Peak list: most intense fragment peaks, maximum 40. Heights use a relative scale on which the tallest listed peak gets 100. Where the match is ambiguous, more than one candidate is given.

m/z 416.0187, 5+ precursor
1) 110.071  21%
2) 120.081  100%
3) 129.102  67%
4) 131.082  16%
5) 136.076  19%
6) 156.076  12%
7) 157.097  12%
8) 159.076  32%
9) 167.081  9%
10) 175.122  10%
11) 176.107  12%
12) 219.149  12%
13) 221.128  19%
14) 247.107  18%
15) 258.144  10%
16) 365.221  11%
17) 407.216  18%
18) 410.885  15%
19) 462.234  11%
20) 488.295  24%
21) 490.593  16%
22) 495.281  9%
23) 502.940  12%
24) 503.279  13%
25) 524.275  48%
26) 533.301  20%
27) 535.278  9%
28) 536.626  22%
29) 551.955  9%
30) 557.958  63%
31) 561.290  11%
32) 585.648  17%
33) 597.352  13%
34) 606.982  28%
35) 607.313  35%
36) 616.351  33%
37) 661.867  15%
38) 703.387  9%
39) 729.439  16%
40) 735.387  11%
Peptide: TGVFTTM[Oxidation]EKAGAHLQGGAKR
Chance of being right: 99%
Modifications: oxidation on M7 | Formula: C88H146N28O28S | Theoretical neutral mass: 2075.0582 Da | Precursor error: -0.5 ppm | Cleavages seen: 12 of 19 | Taxon: Homo sapiens | Order not fixed by the main ion series: T1-G2, A10-H13, G16-K19
Fragment matches:
- imm(H), 110.071
- imm(F), 120.081
- internal GV-CO, 129.102
- a2, 131.082
- internal GV, 157.097
- b2, 159.076
- y1, 175.122
- b3, 258.144
- y7^2, 365.221
- y5, 488.295
- y14^3, 490.593
- y15^3, 524.275
- y11^2, 533.301
- y16^3, 557.958
- y12^2, 597.352
- y17^3, 606.982
- b6, 607.313
- y6, 616.351
- y13^2, 661.867
- y14-CH4SO^2, 703.387
- y7, 729.439
- y14^2, 735.387

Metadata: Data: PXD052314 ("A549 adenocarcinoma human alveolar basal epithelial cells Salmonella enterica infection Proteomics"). The study's record names Escherichia coli and Homo sapiens. The sample: strain: A549; material: cells. Measurement was carried out with no protease digestion. The mass spectrometer used was Orbitrap Exploris 480, with HCD as the fragmentation method.